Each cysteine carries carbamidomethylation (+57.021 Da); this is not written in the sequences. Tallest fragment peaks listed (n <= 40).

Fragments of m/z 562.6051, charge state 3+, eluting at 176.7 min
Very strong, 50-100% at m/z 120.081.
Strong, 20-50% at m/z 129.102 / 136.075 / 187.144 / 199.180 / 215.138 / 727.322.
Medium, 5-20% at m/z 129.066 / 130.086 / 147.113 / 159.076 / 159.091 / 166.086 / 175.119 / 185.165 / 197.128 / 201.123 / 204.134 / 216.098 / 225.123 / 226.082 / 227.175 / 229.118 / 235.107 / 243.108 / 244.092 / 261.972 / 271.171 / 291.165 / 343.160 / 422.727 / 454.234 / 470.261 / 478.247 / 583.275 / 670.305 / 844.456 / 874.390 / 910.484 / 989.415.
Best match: IIQDVQDFGSEYSGK (very high, 99%)
PTMs: none
Molecular formula: C74H112N18O27
Monoisotopic mass: 1684.7944 Da
Share of listed intensity explained: 59%
Protein: Thioredoxin domain-containing protein (TRIADDRAFT_60230, B3S7N1)
Residues: 211-225
Measured neutral mass: 1684.793 Da
Order not shown by the fragments: Q3-D4, V5-Q6
Annotated peaks: 120.08 imm(F); 129.10 y1-H2O; 130.09 y1-NH3; 136.08 imm(Y); 147.11 y1; 199.18 a2; 204.13 y2; 216.10 int QD-CO; 227.18 b2; 244.09 int QD; 291.17 y3; 343.16 int QDV; 454.23 y4; 470.26 b4; 583.28 y5; 670.31 y6; 727.32 y7; 874.39 y8; 989.42 y9

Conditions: The sample derives from Trichoplax sp. H2. Experimental condition: material: whole animals. The proteins were cleaved with trypsin. How were the spectra acquired? On Q Exactive, using HCD.